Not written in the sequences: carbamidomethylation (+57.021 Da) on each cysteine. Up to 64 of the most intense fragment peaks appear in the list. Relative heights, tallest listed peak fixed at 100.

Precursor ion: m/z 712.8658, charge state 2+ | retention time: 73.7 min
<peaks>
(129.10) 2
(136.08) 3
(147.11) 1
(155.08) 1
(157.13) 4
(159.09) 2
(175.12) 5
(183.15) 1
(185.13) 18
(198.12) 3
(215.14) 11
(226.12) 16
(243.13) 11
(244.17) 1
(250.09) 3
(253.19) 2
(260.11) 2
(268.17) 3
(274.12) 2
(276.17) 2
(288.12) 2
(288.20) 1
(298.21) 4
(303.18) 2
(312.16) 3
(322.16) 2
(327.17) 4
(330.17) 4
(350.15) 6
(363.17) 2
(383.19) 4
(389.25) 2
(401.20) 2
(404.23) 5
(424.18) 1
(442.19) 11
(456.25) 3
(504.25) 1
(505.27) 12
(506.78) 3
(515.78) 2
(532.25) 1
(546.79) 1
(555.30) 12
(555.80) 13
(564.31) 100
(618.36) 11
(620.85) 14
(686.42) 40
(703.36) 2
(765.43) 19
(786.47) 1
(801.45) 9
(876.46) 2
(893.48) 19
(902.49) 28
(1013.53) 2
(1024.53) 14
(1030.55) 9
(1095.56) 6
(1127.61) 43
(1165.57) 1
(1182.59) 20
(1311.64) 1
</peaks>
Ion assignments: 175.12 (y1) | 215.14 (a2) | 243.13 (b2) | 288.12 (ESA internal) | 303.18 (y2) | 312.16 (b3-H2O) | 330.17 (b3) | 383.19 (b4-H2O) | 401.20 (b4) | 404.23 (y3) | 504.25 (y8-NH3^2+) | 505.27 (y4) | 532.25 (b5) | 618.36 (y5) | 765.43 (y6) | 876.46 (y7-NH3) | 893.48 (y7) | 1024.53 (y8) | 1095.56 (y9) | 1165.57 (y10-NH3) | 1182.59 (y10) | 1311.64 (y11)
Possible sequences:
* LESAMQFLTTQR: 0.99
Mods: none | Mass error: +2.9 ppm | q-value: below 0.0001 | Source protein: Protoporphyrinogen oxidase (Ppox, G3HU16) | Residues: 430-441 | Taxon: Cricetulus griseus | Observed mass: 1423.717 Da | Residues the ladder does not order: none
Further peaks fit a co-eluting peptide: LALPQTDPSLLTR/2 at m/z 712.91, with 185.13 (b2) | 276.17 (y2) | 298.21 (b3) | 389.25 (y3) | 686.42 (y6) | 801.45 (y7) | 902.49 (y8) | 1030.55 (y9) | 1127.61 (y10)

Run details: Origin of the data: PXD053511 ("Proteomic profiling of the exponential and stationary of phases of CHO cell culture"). Biological source: Cricetulus griseus. Conditions of this sample: strain: CHO-K1GS (non-antibody producing); material: cell pellet; medium: CD FortiCHO with 4 mM L-glutamine; treatment: cycloheximide before harvest; dose: 100 µg/ml for 5 min; time: 96 h (exponential phase). Proteins were digested with trypsin. Mass spectrometer: Orbitrap Eclipse. Fragmentation method: HCD.